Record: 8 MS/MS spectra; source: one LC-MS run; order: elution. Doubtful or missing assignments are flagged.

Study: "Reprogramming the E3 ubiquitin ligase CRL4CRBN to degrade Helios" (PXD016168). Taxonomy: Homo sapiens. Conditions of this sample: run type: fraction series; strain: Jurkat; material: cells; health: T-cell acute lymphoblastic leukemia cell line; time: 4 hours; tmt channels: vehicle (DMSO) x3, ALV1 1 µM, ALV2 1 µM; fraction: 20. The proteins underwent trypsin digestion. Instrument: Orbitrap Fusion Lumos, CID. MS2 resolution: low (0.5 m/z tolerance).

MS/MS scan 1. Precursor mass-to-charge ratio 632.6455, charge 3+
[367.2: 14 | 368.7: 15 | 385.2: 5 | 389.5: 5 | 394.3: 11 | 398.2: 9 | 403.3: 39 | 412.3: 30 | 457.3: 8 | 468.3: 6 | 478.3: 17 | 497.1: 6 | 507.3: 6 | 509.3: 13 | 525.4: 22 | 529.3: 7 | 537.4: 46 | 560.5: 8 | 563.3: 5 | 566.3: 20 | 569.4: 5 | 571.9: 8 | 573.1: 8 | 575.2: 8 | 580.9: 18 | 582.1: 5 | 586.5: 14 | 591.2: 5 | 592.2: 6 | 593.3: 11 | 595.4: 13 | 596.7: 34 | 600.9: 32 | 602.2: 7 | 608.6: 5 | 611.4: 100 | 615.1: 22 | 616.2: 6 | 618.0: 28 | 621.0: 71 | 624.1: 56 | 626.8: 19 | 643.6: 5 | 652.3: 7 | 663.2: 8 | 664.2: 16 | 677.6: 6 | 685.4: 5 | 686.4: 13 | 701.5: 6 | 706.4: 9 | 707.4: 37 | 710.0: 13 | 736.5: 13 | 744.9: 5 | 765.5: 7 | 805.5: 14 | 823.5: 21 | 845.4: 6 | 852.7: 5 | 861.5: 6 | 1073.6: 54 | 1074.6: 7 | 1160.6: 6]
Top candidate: [TMT6plex]-HTGPNSPD[Dehydrated]TANDGFVR - medium; alternatively [TMT6plex]-HTGPNSPDT[Dehydrated]ANDGFVR - very low
The doubt is over which residue is modified.
Marked peaks for the leading candidate: 367.2: b1 | 368.7: b5 2+ | 403.3: y3-H2O | 412.3: b6 2+ | 468.3: b2 | 478.3: y4 | 507.3: b3-H2O | 509.3: b8 2+ | 525.4: b3 | 537.4: y10 2+ | 580.9: y11 2+ | 586.5: b10-H2O 2+ | 593.3: y5 | 595.4: b10 2+ | 626.8: precursor-H2O 3+ | 652.3: b11 2+ | 686.4: y13 2+ | 707.4: y6 | 710.0: b12 2+ | 736.5: b5 | 765.5: y15 2+ | 805.5: b6-H2O | 823.5: b6 | 1073.6: y10 | 1074.6: y10 13C | 1160.6: y11

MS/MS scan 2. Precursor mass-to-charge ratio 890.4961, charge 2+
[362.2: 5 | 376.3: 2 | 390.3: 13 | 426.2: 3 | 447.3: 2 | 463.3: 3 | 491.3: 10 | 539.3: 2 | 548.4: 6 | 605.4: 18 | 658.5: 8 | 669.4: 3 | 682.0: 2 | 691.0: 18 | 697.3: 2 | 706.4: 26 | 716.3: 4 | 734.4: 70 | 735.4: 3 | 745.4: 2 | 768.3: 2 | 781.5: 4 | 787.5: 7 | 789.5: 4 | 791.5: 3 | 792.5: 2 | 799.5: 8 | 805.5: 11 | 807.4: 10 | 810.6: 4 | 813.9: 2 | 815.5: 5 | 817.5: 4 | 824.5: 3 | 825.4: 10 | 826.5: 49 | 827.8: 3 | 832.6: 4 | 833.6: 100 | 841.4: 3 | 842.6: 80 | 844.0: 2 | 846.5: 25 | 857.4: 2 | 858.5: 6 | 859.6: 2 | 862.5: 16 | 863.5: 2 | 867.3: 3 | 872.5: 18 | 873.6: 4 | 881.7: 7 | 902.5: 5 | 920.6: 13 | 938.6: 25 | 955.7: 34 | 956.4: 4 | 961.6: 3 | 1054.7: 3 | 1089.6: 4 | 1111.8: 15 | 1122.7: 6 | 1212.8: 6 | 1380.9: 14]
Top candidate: GAPSSPATGVLPSPQGK[TMT6plex] - high
Marked peaks: 376.3: y1 | 658.5: y4 | 669.4: b8 | 691.0: y12 2+ | 734.4: y13 2+ | 745.4: y5 | 807.4: b10-H2O | 824.5: y6-H2O | 825.4: b10 | 826.5: y15 2+ | 842.6: y6 | 881.7: precursor-H2O 2+ | 920.6: b11-H2O | 938.6: b11 | 955.7: y7 | 1054.7: y8 | 1111.8: y9 | 1122.7: b13 | 1212.8: y10 | 1380.9: y12

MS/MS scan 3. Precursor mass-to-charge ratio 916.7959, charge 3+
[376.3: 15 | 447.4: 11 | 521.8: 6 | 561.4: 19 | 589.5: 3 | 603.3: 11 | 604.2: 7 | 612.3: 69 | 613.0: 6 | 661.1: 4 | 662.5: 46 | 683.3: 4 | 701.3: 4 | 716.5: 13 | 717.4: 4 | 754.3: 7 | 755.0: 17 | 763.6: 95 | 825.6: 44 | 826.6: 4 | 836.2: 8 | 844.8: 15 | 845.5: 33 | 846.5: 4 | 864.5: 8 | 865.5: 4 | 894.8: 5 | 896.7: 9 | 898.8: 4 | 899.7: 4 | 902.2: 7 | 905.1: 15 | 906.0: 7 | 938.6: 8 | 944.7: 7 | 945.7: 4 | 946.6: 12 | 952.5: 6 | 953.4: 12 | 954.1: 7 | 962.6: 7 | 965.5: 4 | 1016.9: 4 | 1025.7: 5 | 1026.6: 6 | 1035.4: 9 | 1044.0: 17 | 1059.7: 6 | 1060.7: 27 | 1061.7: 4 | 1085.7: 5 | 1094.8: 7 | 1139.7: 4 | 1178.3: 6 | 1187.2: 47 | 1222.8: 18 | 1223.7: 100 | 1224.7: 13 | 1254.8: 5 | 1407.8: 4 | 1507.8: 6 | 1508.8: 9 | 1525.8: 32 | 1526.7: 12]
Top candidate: [TMT6plex]-SSAQLQ[Deamidated]TNYPSSDNSLYTNAK[TMT6plex] - medium; alternatively [TMT6plex]-SSAQ[Deamidated]LQTNYPSSDNSLYTNAK[TMT6plex] - very low
The doubt is over which residue is modified.
Marked peaks for the leading candidate: 376.3: y1 or a2 | 447.4: y2 | 561.4: y3 | 603.3: b4 | 612.3: b9 2+ | 661.1: b10 2+ | 662.5: y4 | 716.5: b5 | 717.4: b5 13C | 763.6: y12 2+ | 825.6: y5 | 826.6: y5 13C | 844.8: y13 2+ | 845.5: b6 | 846.5: b6 13C | 902.2: y14 2+ | 938.6: y6 | 946.6: b7 | 952.5: y15 2+ | 962.6: b16 2+ | 1025.7: y7 | 1044.0: b17 2+ | 1060.7: b8 | 1061.7: b8 13C | 1085.7: b18-H2O 2+ | 1094.8: b18 2+ | 1139.7: y8 | 1187.2: b20 2+ | 1223.7: b9 | 1224.7: b9 13C | 1254.8: y9 | 1407.8: b11 | 1507.8: y12-H2O | 1508.8: y12-NH3 | 1525.8: y12 | 1526.7: y12 13C

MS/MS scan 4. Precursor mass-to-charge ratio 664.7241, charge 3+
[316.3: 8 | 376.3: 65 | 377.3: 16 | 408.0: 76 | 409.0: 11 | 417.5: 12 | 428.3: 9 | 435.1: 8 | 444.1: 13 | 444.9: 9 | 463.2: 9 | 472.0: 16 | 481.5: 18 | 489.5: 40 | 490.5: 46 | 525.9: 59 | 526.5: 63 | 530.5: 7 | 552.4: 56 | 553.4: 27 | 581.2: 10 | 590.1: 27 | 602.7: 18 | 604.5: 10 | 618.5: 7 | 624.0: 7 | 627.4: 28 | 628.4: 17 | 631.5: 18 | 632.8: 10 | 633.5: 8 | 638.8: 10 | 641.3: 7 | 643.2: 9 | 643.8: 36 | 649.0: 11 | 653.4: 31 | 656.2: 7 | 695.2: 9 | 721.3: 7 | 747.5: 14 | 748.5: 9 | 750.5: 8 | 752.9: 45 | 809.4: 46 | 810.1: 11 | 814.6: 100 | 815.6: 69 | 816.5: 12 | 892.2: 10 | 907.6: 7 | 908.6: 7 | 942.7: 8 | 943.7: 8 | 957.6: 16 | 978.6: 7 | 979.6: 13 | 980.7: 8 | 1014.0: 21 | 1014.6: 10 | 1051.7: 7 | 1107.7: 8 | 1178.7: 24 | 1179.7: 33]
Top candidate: [TMT6plex]-GPPAPTTQAQPDLIK[TMT6plex] - high
Marked peaks: 376.3: y1 | 377.3: y1 13C | 408.0: y5 2+ | 417.5: b7-H2O 2+ | 472.0: y6 2+ | 481.5: b8-H2O 2+ or b3 | 489.5: y2 | 490.5: b8 2+ | 525.9: b9 2+ | 552.4: b4 | 553.4: b4 13C | 590.1: b10 2+ | 602.7: y3 | 631.5: b5-H2O | 721.3: y11 2+ | 747.5: y12-H2O 2+ | 750.5: b6 | 752.9: b13 2+ | 809.4: b14 2+ | 814.6: y5 | 942.7: y6 | 979.6: b8 | 980.7: b8 13C | 1178.7: b10

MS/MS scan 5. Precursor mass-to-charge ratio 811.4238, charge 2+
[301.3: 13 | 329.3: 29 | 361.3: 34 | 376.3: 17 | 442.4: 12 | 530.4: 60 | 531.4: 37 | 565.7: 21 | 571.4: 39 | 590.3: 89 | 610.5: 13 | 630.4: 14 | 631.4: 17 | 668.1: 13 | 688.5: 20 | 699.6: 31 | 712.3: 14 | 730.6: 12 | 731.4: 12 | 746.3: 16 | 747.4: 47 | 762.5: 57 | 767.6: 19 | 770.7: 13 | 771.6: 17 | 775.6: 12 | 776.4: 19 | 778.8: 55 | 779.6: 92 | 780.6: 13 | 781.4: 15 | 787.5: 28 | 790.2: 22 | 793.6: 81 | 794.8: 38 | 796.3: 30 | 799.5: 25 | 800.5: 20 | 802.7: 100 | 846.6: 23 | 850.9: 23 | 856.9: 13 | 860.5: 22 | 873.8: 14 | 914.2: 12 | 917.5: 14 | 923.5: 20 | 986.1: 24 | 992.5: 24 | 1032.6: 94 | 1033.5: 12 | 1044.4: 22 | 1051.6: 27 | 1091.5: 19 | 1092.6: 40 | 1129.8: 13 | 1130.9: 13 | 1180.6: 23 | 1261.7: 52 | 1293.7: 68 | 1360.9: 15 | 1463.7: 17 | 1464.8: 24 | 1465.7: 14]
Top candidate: [TMT6plex]-VLQ[Deamidated]QFADNDVSR - high
Marked peaks: 301.3: a1 | 329.3: b1 | 361.3: y3 | 442.4: b2 | 571.4: b3 | 590.3: y5 | 699.6: b4 | 776.4: y7 | 802.7: precursor-H2O 2+ | 846.6: b5 | 917.5: b6 | 923.5: y8 | 1032.6: b7 | 1051.6: y9 | 1180.6: y10 | 1261.7: b9 | 1293.7: y11 | 1360.9: b10

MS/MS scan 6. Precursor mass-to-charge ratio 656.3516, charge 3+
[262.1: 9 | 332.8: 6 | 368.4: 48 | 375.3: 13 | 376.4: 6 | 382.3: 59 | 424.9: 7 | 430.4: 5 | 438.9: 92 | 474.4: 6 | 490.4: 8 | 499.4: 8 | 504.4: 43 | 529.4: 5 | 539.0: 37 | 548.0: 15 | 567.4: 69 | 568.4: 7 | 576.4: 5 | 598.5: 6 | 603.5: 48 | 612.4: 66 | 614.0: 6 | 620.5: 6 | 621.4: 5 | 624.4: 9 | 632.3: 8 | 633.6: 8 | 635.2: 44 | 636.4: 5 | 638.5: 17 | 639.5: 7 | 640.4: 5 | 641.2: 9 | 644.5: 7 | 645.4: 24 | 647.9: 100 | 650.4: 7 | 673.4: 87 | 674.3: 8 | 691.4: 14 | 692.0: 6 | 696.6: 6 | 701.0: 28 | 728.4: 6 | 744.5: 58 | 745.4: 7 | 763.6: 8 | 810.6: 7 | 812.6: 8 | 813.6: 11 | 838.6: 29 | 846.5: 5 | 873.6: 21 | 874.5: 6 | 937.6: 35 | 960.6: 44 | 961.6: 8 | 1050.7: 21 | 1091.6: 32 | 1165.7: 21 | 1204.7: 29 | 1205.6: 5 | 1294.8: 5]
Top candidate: [TMT6plex]-SLHPVLMSEAPWNTR - high
Marked peaks: 332.8: b4 2+ | 382.3: b5 2+ | 430.4: b2 | 438.9: b6 2+ | 504.4: b7 2+ | 539.0: b8-H2O 2+ | 548.0: b8 2+ | 567.4: b3 | 568.4: b3 13C | 576.4: y4 | 612.4: b9 2+ | 647.9: b10 2+ | 673.4: y5 | 674.3: y5 13C | 692.0: y12-H2O 2+ | 696.6: b11 2+ | 701.0: y12 2+ | 744.5: y6 | 745.4: y6 13C | 763.6: b5 | 846.5: b13 2+ | 873.6: y7 | 874.5: y7 13C | 960.6: y8 | 961.6: y8 13C | 1091.6: y9 | 1204.7: y10 | 1205.6: y10 13C | 1294.8: b10

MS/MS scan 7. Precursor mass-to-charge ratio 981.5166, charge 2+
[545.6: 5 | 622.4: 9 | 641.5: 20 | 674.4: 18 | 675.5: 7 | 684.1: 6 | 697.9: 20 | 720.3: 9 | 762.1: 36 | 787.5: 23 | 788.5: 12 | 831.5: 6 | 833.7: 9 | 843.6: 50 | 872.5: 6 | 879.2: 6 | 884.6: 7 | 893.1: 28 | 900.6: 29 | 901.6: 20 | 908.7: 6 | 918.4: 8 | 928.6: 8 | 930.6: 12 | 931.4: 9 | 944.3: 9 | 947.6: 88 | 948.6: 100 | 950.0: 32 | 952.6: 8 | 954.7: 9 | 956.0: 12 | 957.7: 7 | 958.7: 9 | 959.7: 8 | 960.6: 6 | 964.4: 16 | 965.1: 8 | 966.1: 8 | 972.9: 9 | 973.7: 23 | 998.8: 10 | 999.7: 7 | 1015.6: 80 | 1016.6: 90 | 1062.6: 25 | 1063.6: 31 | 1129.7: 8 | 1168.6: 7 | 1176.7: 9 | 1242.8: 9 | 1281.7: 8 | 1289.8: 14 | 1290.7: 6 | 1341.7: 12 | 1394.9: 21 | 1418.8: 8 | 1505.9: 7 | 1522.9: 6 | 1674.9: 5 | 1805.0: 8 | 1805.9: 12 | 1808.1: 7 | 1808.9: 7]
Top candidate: [TMT6plex]-NNSELLN[Deamidated]NLGNFINR - high
Marked peaks: 674.4: b4 | 675.5: b4 13C | 720.3: y6 | 787.5: b5 | 788.5: b5 13C | 833.7: y7 | 872.5: a6 | 900.6: b6 | 901.6: b6 13C | 930.6: y8-NH3 | 947.6: y8 | 972.9: precursor-H2O 2+ | 1015.6: b7 | 1062.6: y9 | 1129.7: b8 | 1242.8: b9 | 1281.7: b10-H2O

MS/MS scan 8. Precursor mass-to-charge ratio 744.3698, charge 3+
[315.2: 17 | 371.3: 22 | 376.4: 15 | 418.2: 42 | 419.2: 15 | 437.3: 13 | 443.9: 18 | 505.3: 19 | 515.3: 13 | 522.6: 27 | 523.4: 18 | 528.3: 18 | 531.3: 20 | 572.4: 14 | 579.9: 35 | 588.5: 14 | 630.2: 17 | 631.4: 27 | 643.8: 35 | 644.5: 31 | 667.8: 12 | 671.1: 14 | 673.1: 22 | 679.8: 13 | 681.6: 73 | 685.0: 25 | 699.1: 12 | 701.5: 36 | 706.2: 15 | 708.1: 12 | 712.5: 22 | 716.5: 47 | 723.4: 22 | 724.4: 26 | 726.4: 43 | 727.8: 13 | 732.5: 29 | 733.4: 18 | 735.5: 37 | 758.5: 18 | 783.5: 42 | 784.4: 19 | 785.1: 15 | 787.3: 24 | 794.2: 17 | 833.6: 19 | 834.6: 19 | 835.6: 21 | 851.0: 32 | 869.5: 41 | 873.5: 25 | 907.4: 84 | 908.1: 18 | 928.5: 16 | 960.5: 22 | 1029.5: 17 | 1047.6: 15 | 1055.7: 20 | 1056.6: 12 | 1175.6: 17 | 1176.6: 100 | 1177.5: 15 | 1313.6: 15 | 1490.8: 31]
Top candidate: [TMT6plex]-DINWDSSQ[Deamidated]WQPLIQDR - high
Marked peaks: 371.3: y6 2+ | 418.2: y3 | 419.2: y3 13C | 528.3: y8 2+ | 531.3: y4 | 572.4: b3 | 579.9: b8-H2O 2+ | 644.5: y5 | 671.1: y11-H2O 2+ | 673.1: b9-H2O 2+ | 679.8: y11 2+ | 681.6: b9 2+ | 758.5: b4 | 851.0: b12 2+ | 869.5: y7 | 873.5: b5 | 907.4: b13 2+ | 960.5: b6 | 1047.6: b7 | 1055.7: y8 | 1056.6: y8 13C | 1176.6: b8 | 1177.5: b8 13C | 1490.8: b10